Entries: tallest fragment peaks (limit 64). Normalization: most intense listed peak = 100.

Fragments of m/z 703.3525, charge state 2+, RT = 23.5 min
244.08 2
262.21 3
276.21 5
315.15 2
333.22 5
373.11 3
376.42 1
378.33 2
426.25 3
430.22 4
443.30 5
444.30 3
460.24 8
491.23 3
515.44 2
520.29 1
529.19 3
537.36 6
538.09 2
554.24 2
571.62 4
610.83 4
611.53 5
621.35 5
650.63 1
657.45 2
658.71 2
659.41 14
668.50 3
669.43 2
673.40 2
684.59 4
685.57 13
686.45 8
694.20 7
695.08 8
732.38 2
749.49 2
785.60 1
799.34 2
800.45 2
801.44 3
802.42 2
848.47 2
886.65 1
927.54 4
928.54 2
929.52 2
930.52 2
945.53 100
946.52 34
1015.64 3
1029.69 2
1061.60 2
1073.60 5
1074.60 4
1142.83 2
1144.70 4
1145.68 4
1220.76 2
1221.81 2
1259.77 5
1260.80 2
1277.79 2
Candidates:
1. ANFKPVQTEEDK, very strong
Modifications: none
Chemical formula: C61H96N16O22
Calculated monoisotopic mass: 1404.6885 Da
Bonds covered: 9 of 11
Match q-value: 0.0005
Protein match: Asparagine synthetase [glutamine-hydrolyzing] 1 (asnB, P54420)
Measured neutral mass: 1404.690 Da
Interpreted peaks:
| m/z | ion |
|---|---|
| 262.21 | y2 |
| 333.22 | b3 |
| 443.30 | b4-18 |
| 520.29 | y4 |
| 537.36 | y9^2 |
| 621.35 | y5 |
| 657.45 | b6 |
| 732.38 | y6-17 |
| 749.49 | y6 |
| 927.54 | y8-18 |
| 945.53 | y8 |
| 946.52 | y8 M+1 |
| 1015.64 | b9 |
| 1073.60 | y9 |
| 1074.60 | y9 M+1 |
| 1144.70 | b10 |
| 1220.76 | y10 |
| 1221.81 | y10 M+1 |
| 1259.77 | b11 |
| 1260.80 | b11 M+1 |

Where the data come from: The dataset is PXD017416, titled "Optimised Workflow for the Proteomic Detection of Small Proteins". Material from Bacillus subtilis subsp. subtilis str. 168 was analysed. Recorded for this sample: strain: 168 trp+; material: cells; extract: trypsin digest; method: LTQ Orbitrap Elite, CID. The digest was prepared with trypsin. The fragments were produced by CID. Fragments were measured at unit resolution, so match them within 0.5 m/z.